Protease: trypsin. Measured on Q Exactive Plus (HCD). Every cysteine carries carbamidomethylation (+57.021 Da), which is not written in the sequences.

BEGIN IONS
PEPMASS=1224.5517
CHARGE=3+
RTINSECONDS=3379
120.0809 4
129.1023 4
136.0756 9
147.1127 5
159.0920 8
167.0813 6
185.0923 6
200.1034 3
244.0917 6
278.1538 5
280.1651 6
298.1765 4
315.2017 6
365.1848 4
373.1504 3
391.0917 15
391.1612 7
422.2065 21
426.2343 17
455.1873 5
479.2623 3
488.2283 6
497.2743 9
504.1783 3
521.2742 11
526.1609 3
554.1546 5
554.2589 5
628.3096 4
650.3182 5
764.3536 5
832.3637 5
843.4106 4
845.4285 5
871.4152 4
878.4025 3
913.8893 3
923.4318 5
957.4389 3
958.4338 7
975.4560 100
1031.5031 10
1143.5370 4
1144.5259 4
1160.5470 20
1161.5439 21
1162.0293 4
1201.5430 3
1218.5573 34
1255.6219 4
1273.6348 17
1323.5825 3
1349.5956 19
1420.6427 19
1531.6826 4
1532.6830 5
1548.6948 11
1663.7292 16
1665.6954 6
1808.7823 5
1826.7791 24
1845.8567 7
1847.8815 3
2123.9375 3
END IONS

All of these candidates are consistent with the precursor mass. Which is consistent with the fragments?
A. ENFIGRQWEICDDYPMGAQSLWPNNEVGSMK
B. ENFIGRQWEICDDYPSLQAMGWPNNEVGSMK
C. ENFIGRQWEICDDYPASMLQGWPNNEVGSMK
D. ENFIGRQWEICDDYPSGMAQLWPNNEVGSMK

B.

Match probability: 99%
Assigned peaks:
  120.08 imm. F
  129.10 y1-H2O
  136.08 imm. Y
  147.11 y1
  159.09 imm. W
  167.08 internal PS-H2O
  185.09 internal PS
  200.10 internal QA
  244.09 b2
  278.15 y2
  280.17 internal PSL-H2O
  298.18 internal PSL
  365.18 y3
  373.15 b3-H2O
  391.09 internal CDD
  391.16 b3
  422.21 y4
  426.23 internal PSLQ
  455.19 internal PNNE
  488.23 y9²⁺
  497.27 internal PSLQA
  504.18 internal ICDD
  521.27 y5
  554.15 internal CDDY
  554.26 internal PNNEV
  628.31 b10-H2O²⁺
  650.32 y6
  764.35 y7
  832.36 b13²⁺
  845.43 b7
  878.40 y8
  913.89 b14²⁺
  923.43 y17²⁺
  957.44 y9-H2O
  958.43 y9-NH3
  975.46 y9
  1031.50 b8
  1143.54 b9-NH3
  1144.53 y10-NH3
  1160.55 b9
  1161.54 y10
  1162.03 b19²⁺
  1201.54 y11-NH3
  1218.56 y11
  1255.62 b10-H2O
  1273.63 b10
  1349.60 y12
  1420.64 y13
  1531.68 b12-NH3
  1532.68 b12-NH3 iso1
  1548.69 b12
  1663.73 b13
  1808.78 b14-H2O
  1826.78 b14
  1845.86 y17
  2123.94 b17